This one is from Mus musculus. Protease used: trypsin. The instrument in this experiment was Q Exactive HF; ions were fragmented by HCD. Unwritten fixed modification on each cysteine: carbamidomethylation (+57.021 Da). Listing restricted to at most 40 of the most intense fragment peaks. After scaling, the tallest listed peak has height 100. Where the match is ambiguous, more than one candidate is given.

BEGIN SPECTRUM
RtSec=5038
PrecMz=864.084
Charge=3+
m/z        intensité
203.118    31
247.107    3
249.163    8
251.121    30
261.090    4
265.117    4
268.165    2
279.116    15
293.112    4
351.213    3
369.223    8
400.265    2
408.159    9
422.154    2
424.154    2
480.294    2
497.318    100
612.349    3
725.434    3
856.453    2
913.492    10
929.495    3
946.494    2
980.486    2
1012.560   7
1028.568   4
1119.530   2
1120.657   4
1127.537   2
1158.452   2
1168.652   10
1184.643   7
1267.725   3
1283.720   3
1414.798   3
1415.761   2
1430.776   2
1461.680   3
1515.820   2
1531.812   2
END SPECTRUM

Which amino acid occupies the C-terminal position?
Residue: lysine (K).

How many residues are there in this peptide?
The peptide has 22 residues.

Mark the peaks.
{"400.27": "y3", "497.32": "y4", "249.16": "y4²⁺", "612.35": "y5", "725.43": "y6", "913.49": "y8", "1012.56": "y9", "1168.65": "y11", "1267.73": "y12", "1414.80": "y13", "1515.82": "y14", "279.12": "b2", "408.16": "b3", "480.29": "y4-NH3", "1158.45": "b9-H2O", "251.12": "a2", "261.09": "internal ME", "265.12": "internal EY-CO", "293.11": "internal EY", "351.21": "internal PPR", "422.15": "internal EYE", "424.15": "internal MEY"}

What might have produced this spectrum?
FMEYEM[Oxidation]DLTFVGVVGMLDPPRK [98%]